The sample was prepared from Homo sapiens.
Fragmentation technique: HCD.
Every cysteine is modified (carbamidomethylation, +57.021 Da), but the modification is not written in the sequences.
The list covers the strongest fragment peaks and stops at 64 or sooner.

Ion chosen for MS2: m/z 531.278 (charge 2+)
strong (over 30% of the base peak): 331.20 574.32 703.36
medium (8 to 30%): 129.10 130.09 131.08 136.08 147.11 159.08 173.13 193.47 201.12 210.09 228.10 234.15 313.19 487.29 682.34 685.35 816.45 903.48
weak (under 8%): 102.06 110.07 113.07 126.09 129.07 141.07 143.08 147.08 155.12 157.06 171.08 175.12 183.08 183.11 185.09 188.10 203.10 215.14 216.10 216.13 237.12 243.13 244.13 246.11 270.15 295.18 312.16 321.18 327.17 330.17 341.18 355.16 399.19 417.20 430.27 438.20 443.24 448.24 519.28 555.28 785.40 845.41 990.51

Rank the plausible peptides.
ASSLQ(deam)SGVPSK
Probability: 0.99

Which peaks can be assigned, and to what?
y1+ 147.11; y2+ 234.15; y3+ 331.20; y4+ 430.27; y5+ 487.29; y6+ 574.32; y7+ 703.36; y8+ 816.45; y9+ 903.48; y10+ 990.51; b2+ 159.08; b3+ 246.11; y1-H2O+ 129.10; y1-NH3+ 130.09; y2-H2O+ 216.13; y3-H2O+ 313.19; y7-H2O+ 685.35; y9-H2O++ 443.24; b2-H2O+ 141.07; b3-H2O+ 228.10; b4-H2O+ 341.18; a2+ 131.08; internal SL-CO 173.13; internal SL-H2O 183.11; internal PS 185.09; internal SL 201.12; internal LQ(deam)-CO 215.14; internal LQ(deam) 243.13; internal SGV 244.13; internal SLQ(deam)-H2O 312.16; internal SLQ(deam) 330.17; internal SSLQ(deam) 417.20

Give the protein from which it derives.
Immunoglobulin kappa variable 1-16 (IGKV1-16, P04430), residues 73 to 83.

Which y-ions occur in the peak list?
y1, y2, y3, y4, y5, y6, y7, y8, y9 and y10.

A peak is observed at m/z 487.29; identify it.
The annotation at m/z 487.29 is y5+, which stands for the last 5 residues (GVPSK), charge 1+.

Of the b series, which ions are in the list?
b2 and b3.